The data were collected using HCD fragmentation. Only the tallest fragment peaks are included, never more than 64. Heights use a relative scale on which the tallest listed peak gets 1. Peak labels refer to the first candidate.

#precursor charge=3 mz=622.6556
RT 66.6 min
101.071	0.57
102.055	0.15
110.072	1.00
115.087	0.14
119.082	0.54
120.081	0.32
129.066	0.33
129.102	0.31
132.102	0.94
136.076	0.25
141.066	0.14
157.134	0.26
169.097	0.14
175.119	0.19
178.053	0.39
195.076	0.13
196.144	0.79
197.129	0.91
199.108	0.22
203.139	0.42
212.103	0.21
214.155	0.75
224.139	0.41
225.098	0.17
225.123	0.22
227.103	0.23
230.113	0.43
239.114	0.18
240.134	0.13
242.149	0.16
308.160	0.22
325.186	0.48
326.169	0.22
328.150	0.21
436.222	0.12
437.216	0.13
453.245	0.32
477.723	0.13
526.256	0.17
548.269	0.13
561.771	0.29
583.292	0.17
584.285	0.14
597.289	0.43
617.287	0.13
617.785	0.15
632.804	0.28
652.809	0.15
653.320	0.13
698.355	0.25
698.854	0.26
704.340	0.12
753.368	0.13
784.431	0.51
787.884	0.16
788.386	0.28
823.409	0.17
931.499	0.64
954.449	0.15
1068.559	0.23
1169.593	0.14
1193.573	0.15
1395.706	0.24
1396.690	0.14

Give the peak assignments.
y1 132.102
y2 203.139
y8 784.431
y9 931.499
y10 1068.559
y13 1395.706
y13^2+ 698.355
b2 242.149
b2-H2O 224.139
b2-NH3 225.123
b3-H2O 325.186
b3-NH3 326.169
b4-H2O 453.245
b12-NH3^2+ 704.340
b14-H2O^2+ 787.884
b14-NH3^2+ 788.386
b15-H2O^2+ 823.409
a1 101.071
a2 214.155
internal PA 169.097
internal PE-CO 199.108
internal TQ-H2O 212.103
internal PE 227.103
internal TQ 230.113
internal TH 239.114
internal PAA 240.134
internal PET 328.150
imm. E 102.055
imm. H 110.072
imm. F 120.081
y13^2+ isotope 698.854

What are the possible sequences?
QLTQPETHFGREPAAAI
Match probability: 99%
Could also be: none in contention